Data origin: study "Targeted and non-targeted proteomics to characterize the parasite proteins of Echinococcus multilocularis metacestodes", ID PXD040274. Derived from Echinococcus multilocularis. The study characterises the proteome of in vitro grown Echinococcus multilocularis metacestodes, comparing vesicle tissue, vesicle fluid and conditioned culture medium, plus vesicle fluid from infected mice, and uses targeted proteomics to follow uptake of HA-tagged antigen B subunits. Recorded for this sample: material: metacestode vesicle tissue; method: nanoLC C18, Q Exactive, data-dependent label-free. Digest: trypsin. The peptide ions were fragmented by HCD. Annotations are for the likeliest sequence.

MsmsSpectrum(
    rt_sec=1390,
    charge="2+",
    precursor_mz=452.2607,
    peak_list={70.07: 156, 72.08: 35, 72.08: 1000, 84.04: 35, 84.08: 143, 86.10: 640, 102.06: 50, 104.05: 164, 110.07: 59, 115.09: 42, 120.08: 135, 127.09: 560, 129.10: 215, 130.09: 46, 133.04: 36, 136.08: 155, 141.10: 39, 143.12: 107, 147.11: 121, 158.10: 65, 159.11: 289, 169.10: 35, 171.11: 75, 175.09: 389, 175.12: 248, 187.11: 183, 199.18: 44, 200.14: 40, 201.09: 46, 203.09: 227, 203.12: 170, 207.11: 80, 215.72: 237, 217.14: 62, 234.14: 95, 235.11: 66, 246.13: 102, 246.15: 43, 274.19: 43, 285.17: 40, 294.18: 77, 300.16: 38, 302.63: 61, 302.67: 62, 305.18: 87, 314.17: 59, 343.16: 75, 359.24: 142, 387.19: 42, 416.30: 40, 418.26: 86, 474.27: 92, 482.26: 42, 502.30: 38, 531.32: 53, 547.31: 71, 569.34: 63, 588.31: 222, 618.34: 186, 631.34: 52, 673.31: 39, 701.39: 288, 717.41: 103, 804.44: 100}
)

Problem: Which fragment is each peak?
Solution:
m/z 147.11: y1
m/z 234.14: y2
m/z 305.18: y3
m/z 418.26: y4
m/z 547.31: y5
m/z 618.34: y6
m/z 717.41: y7
m/z 804.44: y8
m/z 187.11: b2
m/z 129.10: y1-H2O
m/z 130.09: y1-NH3
m/z 169.10: b2-H2O
m/z 159.11: a2
m/z 300.16: int VAE
m/z 314.17: int AEL
m/z 387.19: int SVAE
m/z 72.08: imm. V
m/z 84.04: imm. E-H2O
m/z 84.08: imm. K-NH3
m/z 86.10: imm. L/I
m/z 102.06: imm. E

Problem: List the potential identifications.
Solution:
1. VSVAELASK	99%
Looks chimeric with: AMLNDIAR (2+), giving y1 175.12, b2 203.09, y2 246.15, y3 359.24, y4 474.27, y5 588.31, y6 701.39